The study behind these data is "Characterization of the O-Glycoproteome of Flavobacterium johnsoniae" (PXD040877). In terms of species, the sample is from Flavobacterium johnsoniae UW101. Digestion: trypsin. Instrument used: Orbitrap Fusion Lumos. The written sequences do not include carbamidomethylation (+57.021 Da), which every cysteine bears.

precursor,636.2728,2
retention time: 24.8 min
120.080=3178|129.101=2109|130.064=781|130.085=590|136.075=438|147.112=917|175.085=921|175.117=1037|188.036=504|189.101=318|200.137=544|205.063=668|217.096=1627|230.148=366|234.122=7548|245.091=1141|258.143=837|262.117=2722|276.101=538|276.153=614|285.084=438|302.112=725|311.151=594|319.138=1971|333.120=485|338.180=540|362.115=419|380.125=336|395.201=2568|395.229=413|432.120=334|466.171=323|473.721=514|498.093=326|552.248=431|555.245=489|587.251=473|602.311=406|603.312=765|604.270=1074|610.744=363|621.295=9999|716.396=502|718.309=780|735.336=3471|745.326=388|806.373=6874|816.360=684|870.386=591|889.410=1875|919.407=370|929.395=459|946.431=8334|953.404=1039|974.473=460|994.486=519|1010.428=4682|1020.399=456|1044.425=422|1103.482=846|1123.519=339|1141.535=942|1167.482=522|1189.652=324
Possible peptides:
#1 NFGM(ox)ANPEGYR: 0.99
Modified residues: oxidation on M4 | Molecular formula: C54H78N16O18S | Calculated monoisotopic mass: 1270.5401 Da | Share of listed intensity explained: 73% | Cleavages seen: 8 of 10
Matched peaks: imm F at 120.080; imm Y at 136.075; y1 at 175.117; internal-GM(ox) at 205.063; a2 at 234.122; b2-NH3 at 245.091; b2 at 262.117; internal-GM(ox)A at 276.101; b3-NH3 at 302.112; y5 2+ at 311.151; b3 at 319.138; internal-M(ox)AN at 333.120; y2 at 338.180; y3 at 395.201; b4 at 466.171; b6-CH4SO at 587.251; y5-NH3 at 604.270; y5 at 621.295; y6-NH3 at 718.309; y6 at 735.336; y7 at 806.373; y8-CH4SO at 889.410; y9-CH4SO at 946.431; y8 at 953.404; y9 at 1010.428